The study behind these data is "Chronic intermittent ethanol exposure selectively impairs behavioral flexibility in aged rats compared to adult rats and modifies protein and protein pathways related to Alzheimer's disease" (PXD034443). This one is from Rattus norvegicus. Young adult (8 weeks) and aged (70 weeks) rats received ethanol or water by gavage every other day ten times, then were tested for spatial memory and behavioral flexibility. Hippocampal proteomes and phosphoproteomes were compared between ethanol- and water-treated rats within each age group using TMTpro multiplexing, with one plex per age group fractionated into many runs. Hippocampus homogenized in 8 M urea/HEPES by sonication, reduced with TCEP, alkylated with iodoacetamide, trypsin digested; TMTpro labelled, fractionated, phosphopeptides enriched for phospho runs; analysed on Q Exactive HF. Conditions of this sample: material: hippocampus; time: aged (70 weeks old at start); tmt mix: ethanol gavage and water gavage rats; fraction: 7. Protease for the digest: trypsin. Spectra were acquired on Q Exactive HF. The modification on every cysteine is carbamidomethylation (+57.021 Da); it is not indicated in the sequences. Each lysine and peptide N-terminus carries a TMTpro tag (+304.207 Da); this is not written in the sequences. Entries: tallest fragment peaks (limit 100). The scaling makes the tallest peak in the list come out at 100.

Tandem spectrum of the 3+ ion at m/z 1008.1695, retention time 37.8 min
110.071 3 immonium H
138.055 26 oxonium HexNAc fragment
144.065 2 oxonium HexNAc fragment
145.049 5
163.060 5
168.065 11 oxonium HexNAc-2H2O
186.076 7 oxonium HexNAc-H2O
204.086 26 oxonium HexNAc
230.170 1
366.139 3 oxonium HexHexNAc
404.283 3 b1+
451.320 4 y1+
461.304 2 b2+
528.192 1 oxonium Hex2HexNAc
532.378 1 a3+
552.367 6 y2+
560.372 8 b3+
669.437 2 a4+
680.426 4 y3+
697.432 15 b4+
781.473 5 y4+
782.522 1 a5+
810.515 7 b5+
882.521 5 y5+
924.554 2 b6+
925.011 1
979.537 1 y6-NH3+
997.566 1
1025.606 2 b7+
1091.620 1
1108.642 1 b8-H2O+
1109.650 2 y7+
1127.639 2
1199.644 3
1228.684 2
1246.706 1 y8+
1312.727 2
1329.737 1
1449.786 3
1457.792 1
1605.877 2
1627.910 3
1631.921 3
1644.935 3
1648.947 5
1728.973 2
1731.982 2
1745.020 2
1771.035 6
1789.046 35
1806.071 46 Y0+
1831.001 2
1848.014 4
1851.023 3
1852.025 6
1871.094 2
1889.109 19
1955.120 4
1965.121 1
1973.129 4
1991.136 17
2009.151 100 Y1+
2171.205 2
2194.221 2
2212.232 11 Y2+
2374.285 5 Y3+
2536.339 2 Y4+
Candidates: {"VGVHIN(+1216.42)TTQTK": 0.90}
Mass error: -0.6 ppm; Explained intensity: 67%; Backbone bonds with an ion: 10 of 10; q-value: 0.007; Protein: Contactin associated protein 2 (Cntnap2, A0A8I6GH02); Species: Rattus norvegicus